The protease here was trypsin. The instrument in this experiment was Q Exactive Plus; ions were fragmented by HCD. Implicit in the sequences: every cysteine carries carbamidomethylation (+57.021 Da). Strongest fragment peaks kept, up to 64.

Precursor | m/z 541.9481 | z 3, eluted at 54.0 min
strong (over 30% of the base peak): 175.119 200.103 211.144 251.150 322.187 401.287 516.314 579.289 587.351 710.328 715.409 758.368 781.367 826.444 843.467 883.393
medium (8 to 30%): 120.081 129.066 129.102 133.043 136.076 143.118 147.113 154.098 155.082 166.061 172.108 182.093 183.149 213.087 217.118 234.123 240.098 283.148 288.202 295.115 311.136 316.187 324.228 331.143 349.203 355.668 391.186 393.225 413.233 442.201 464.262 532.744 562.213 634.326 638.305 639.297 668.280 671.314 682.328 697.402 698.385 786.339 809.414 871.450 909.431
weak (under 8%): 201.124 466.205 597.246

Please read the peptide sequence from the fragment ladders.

The 3+ precursor ion, m/z 541.9481, has neutral mass 1622.822 Da.

y ladder from the C-terminus, baseline water + proton = 19.018:
y1 175.119: +156.101 = R
y2 288.202: +113.083 = L/I
y3 401.287: +113.085 = L/I
y4 516.314: +115.027 = D
y5 587.351: +71.037 = A
y6 715.409: +128.058 = Q
y7 843.467: +128.058 = Q
Last y -> MH+ (whole peptide): 780.36 = residues left unassigned

With a proton (1.007) as the starting point, the b ladder from the N-terminus reads:
b2 251.150: +250.143 = a gap (could be H + L/I, in either order)
b3 322.187: +71.037 = A
b4 393.225: +71.038 = A
b5 464.262: +71.037 = A
b6 579.289: +115.027 = D
b7 710.328: +131.039 = M
b8 781.367: +71.039 = A
b9 909.431: +128.064 = Q

Together the steps give (250.143 Da)AAADMAQQADLLR, with each open stretch written as its mass. Any L could be I.

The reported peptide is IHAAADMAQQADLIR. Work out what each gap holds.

250.143: IH, 250.143 by calculation
Peptide mass: 1622.820 Da (calculated).

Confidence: 99%
Marked peaks: 175.119 y1 | 288.202 y2 | 401.287 y3 | 516.314 y4 | 587.351 y5 | 715.409 y6 | 843.467 y7 | 251.150 b2 | 322.187 b3 | 393.225 b4 | 464.262 b5 | 579.289 b6 | 710.328 b7 | 355.668 b7^2 | 781.367 b8 | 391.186 b8^2 | 909.431 b9 | 697.402 y6-H2O | 698.385 y6-NH3 | 349.203 y6-H2O^2 | 826.444 y7-NH3 | 413.233 y7-H2O^2 | 172.108 int AQ-CO | 200.103 int AQ | 331.143 int MAQ